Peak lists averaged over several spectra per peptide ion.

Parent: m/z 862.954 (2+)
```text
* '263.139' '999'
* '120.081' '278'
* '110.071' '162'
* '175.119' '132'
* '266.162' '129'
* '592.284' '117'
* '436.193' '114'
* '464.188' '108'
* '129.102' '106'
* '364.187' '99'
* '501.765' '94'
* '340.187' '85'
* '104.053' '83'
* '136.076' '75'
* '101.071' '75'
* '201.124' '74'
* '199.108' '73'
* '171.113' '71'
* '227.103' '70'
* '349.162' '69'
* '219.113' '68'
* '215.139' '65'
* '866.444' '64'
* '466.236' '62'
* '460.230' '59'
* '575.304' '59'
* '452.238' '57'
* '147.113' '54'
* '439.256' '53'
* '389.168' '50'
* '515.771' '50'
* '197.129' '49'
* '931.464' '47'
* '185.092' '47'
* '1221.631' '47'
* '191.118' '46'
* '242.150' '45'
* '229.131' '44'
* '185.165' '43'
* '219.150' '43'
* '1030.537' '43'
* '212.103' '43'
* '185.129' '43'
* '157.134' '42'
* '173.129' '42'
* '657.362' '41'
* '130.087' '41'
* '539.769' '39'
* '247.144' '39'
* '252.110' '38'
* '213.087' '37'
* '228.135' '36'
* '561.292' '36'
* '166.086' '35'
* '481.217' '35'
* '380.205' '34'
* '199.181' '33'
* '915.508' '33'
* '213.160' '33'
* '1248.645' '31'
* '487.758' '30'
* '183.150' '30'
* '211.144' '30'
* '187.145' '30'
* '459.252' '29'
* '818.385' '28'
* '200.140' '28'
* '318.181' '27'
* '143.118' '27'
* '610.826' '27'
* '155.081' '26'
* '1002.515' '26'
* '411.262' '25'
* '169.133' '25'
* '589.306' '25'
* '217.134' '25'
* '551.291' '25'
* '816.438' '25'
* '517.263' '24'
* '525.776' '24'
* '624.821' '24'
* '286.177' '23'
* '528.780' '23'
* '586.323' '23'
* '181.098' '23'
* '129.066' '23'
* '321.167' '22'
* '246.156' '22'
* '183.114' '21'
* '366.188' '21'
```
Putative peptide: DPNHKPELVFALTPF
Estimated confidence: 0.99
Alternative assignments: none found
Mods: none | Molecular formula: C82H121N19O22 | Matched intensity: 48% | Backbone bonds with an ion: 11 of 14
What each peak is: y1 166.086; y2 263.139; y3 364.187; b2 213.087; b4 464.188; b5 592.284; b7 818.385; b8 931.464; b8++ 466.236; b9 1030.537; b9++ 515.771; b10++ 589.306; b11 1248.645; b11++ 624.821; a2 185.092; a4 436.193; int. ALT 286.177; int. VFA 318.181; int. PEL 340.187; int. PNH 349.162; int. NHK 380.205; int. PELV 439.256; int. PELVF 586.323; int. PELVFA 657.362; imm H 110.071; imm F 120.081

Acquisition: Material from Escherichia coli was analysed. How were the ions fragmented? By HCD.